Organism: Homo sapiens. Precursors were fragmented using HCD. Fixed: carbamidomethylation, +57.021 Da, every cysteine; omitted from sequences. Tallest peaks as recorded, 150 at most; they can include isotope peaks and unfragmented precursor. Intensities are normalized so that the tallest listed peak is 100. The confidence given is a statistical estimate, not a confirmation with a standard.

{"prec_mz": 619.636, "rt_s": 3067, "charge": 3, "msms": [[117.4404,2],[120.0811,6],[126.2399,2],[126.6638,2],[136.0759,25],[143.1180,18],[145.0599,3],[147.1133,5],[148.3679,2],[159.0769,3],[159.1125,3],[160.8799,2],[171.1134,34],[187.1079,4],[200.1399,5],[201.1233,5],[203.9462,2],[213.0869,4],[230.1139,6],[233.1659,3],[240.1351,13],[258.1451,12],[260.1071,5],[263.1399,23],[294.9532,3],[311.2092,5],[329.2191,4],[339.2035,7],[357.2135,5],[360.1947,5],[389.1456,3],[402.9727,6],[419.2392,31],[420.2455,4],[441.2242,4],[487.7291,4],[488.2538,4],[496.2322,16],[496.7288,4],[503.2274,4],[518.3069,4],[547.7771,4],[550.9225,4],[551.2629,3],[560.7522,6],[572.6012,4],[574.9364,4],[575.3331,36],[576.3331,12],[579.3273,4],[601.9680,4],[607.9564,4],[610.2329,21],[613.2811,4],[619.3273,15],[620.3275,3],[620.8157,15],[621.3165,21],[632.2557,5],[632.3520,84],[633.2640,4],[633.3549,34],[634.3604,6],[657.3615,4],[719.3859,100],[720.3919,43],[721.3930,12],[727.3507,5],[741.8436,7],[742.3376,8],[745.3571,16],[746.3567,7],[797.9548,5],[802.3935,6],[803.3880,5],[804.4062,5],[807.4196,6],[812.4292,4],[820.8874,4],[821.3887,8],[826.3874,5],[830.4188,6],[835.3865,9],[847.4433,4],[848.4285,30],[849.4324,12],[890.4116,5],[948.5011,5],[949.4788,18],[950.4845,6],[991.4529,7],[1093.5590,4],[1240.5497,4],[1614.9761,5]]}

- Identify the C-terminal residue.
  F, that is, phenylalanine.

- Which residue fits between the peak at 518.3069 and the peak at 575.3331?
  The interval measures 57.0262 and matches glycine (G), residue mass 57.0215.

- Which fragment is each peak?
  263.14 y(2) +PF
419.24 y(3) +R
518.31 y(4) +V
575.33 y(5) +G
632.35 y(6) +G
719.39 y(7) +S
360.19 y(7)^2
848.43 y(8) +Q(deam)
949.48 y(9) +T
171.11 b(2) +VA
258.15 b(3) +S
357.21 b(4) +V
488.25 b(5) +M
745.36 b(7) +QE
830.42 y(8)-H2O
741.84 y(13)-H2O^2
742.34 y(13)-NH3^2
835.39 y(15)-NH3^2
240.14 b(3)-H2O
339.20 b(4)-H2O
727.35 b(7)-H2O
890.41 b(8)-H2O
991.45 b(9)-H2O
143.12 a(2)
329.22 a(4)
145.06 internal SG
159.08 internal AS
159.11 internal SV-CO
187.11 internal SV
260.11 internal MQ
120.08 immonium F
136.08 immonium Y
420.25 y(3) iso1
576.33 y(5) iso1
633.35 y(6) iso1
634.36 y(6) iso2
720.39 y(7) iso1
721.39 y(7) iso2
746.36 b(7) iso1
849.43 y(8) iso1
950.48 y(9) iso1

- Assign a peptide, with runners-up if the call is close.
  VASVMQEYTQ(deam)SGGVRPF - 95%

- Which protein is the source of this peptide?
  Proteasome subunit alpha type-2 (PSMA2, P25787), residues 114 to 130.

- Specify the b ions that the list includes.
  b2, b3, b4, b5 and b7.

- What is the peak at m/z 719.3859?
  The peak at m/z 719.3859 is assigned to y(7), which represents the last 7 residues (SGGVRPF), charge 1+.

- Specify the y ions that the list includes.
  y2, y3, y4, y5, y6, y7, y8 and y9.